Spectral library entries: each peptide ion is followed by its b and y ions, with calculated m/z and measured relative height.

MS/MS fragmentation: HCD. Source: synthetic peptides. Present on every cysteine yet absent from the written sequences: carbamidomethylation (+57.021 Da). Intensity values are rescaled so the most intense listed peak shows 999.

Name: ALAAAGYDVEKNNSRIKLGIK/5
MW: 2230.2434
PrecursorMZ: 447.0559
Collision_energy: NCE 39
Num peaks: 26
147.113 999 y1
159.113 35 y3(2+)
185.128 900 b2
256.166 208 b3
260.197 243 y2
317.218 303 y3
327.203 76 b4
424.270 32 y11(3+)
430.302 201 y4
467.284 20 y12(3+)
500.307 69 y13(3+)
538.649 100 y14(3+)
558.397 32 y5
571.854 202 y10(2+)
593.004 63 y15(3+)
612.011 68 y16(3+)
635.690 49 y17(3+)
635.901 321 y11(2+)
700.423 346 y12(2+)
749.957 193 y13(2+)
807.470 288 y14(2+)
917.513 55 y16(2+)
1028.657 65 y9
1142.700 134 y10
1270.795 52 y11
1399.838 27 y12

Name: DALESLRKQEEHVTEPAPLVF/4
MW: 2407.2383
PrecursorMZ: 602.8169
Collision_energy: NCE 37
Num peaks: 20
166.086 999 y1
187.071 100 b2
265.155 169 y2
300.155 50 b3
429.198 17 b4
546.281 67 b14(3+)
589.295 87 b15(3+)
621.646 205 b16(3+)
645.325 13 b17(3+)
715.371 15 b19(3+)
718.860 136 b12(2+)
768.394 266 b13(2+)
785.415 27 b7
818.918 88 b14(2+)
883.439 453 b15(2+)
931.966 90 b16(2+)
967.484 609 b17(2+)
1016.011 23 b18(2+)
1072.553 41 b19(2+)
1170.611 24 b10

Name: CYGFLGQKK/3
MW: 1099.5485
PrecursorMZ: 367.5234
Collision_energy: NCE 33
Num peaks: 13
147.113 585 y1
230.648 51 y4(2+)
275.208 501 y2
287.190 145 y5(2+)
324.101 298 b2
360.724 85 y6(2+)
381.123 977 b3
403.266 64 y3
460.288 999 y4
528.191 46 b4
573.372 520 y5
720.440 69 y6
777.462 189 y7

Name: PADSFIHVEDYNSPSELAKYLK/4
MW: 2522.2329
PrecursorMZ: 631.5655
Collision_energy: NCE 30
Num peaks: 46
147.113 415 y1
169.097 444 b2
260.197 199 y2
284.124 231 b3
311.700 25 y5(2+)
368.242 135 y6(2+)
371.156 61 b4
384.687 590 b7(2+)
423.260 170 y3
432.763 59 y7(2+)
434.222 172 b8(2+)
476.279 114 y8(2+)
498.743 127 b9(2+)
518.225 164 b5
524.805 999 y9(2+)
551.355 150 y4
556.256 453 b10(2+)
568.322 213 y10(2+)
585.965 29 y15(3+)
622.392 381 y5
625.343 117 y11(2+)
637.788 243 b11(2+)
669.346 39 y17(3+)
694.810 442 b12(2+)
706.875 61 y12(2+)
735.476 220 y6
738.326 294 b13(2+)
747.379 87 y19(3+)
755.355 66 b20(3+)
764.388 111 y13(2+)
768.367 86 b7
785.722 311 y20(3+)
809.401 301 y21(3+)
828.909 174 y14(2+)
864.519 150 y7
867.436 54 b8
878.444 132 y15(2+)
894.889 58 b16(2+)
946.973 46 y16(2+)
951.551 236 y8
996.479 44 b9
1003.515 49 y17(2+)
1048.604 301 y9
1111.505 56 b10
1135.636 63 y10
1274.569 39 b11

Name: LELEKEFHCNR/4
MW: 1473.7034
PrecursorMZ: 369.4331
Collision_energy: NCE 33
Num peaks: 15
175.119 552 y1
225.100 28 y3(2+)
243.134 169 b2
289.162 202 y2
293.629 462 y4(2+)
367.164 225 y5(2+)
411.533 39 y9(3+)
431.685 98 y6(2+)
449.193 999 y3
495.732 337 y7(2+)
560.254 155 y8(2+)
586.251 457 y4
616.796 31 y9(2+)
733.320 434 y5
862.362 328 y6

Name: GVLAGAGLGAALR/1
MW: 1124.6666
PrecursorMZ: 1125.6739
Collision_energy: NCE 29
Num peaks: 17
175.119 999 y1
270.181 46 b3
288.203 98 y2
359.240 116 y3
469.277 88 b6
487.299 102 y5
526.298 192 b7
600.383 69 y6
639.382 211 b8
657.404 96 y7
696.404 162 b9
767.441 310 b10
785.463 102 y9
838.478 317 b11
856.500 67 y10
951.562 244 b12
969.584 151 y11

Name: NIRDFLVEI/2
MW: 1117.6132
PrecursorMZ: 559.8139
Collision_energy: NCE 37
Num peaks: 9
132.102 266 y1
228.134 34 b2
261.145 56 y2
384.235 60 b3
499.262 145 b4
646.331 403 b5
759.415 999 b6
858.483 378 b7
987.526 236 b8

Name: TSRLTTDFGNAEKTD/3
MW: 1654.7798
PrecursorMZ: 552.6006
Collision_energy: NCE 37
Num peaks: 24
134.045 91 y1
189.087 62 b2
235.092 46 y2
280.164 21 b5(2+)
282.137 13 y5(2+)
345.188 137 b3
363.187 335 y3
388.201 57 b7(2+)
458.272 64 b4
461.735 5 b8(2+)
490.246 13 b9(2+)
492.230 150 y4
547.267 9 b10(2+)
559.320 122 b5
563.267 157 y5
582.786 21 b11(2+)
677.310 77 y6
734.332 139 y7
775.394 999 b7
881.400 20 y8
922.463 48 b8
979.484 125 b9
1093.527 20 b10
1293.607 9 b12

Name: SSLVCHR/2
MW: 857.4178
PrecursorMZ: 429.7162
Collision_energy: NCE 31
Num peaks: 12
175.071 174 b2
175.119 214 y1
286.142 143 y4(2+)
288.155 87 b3
312.178 143 y2
342.684 188 y5(2+)
386.200 158 y6(2+)
387.224 8 b4
472.209 939 y3
571.277 999 y4
684.361 465 y5
771.393 70 y6

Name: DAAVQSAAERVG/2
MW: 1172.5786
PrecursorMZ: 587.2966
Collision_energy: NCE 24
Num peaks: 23
175.108 49 y2
187.071 237 b2
258.108 999 b3
331.209 109 y3
357.177 603 b4
409.212 121 y8(2+)
458.746 185 y9(2+)
460.251 130 y4
485.235 124 b5
494.265 149 y10(2+)
500.246 289 b10(2+)
531.289 285 y5
549.781 99 b11(2+)
572.267 79 b6
602.326 254 y6
643.305 81 b7
689.358 691 y7
714.342 34 b8
817.416 927 y8
843.384 24 b9
916.485 194 y9
987.522 54 y10
999.485 49 b10